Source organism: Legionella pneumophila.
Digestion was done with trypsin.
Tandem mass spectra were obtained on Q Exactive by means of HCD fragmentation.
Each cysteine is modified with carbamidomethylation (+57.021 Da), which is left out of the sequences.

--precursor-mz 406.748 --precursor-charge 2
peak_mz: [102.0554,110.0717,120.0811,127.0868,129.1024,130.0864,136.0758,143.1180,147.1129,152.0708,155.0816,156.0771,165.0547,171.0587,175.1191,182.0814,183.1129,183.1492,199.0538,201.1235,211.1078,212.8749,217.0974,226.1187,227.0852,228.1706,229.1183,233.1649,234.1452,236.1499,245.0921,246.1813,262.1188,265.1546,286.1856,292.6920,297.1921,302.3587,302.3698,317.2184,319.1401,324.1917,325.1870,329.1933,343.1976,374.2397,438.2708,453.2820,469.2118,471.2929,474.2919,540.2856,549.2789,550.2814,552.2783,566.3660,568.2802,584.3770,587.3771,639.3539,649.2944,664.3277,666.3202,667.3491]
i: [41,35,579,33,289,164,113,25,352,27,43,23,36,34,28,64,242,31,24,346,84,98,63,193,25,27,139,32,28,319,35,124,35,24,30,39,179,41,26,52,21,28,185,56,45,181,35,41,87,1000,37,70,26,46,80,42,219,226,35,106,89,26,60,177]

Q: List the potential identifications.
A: {"EVLPGAVK": "secure"}

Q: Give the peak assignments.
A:
147.11	y1+
246.18	y2+
317.22	y3+
374.24	y4+
471.29	y5+
236.15	y5++
584.38	y6+
292.69	y6++
229.12	b2+
129.10	y1-H2O+
130.09	y1-NH3+
228.17	y2-H2O+
211.11	b2-H2O+
324.19	b3-H2O+
102.06	a1+
201.12	a2+
127.09	int PG-CO
155.08	int PG
226.12	int PGA
325.19	int PGAV

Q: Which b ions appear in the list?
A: b2.

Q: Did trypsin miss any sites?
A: No missed sites.

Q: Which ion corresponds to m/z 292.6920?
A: At m/z 292.6920 the ion is y6++, which denotes the last 6 residues (LPGAVK), charge 2+.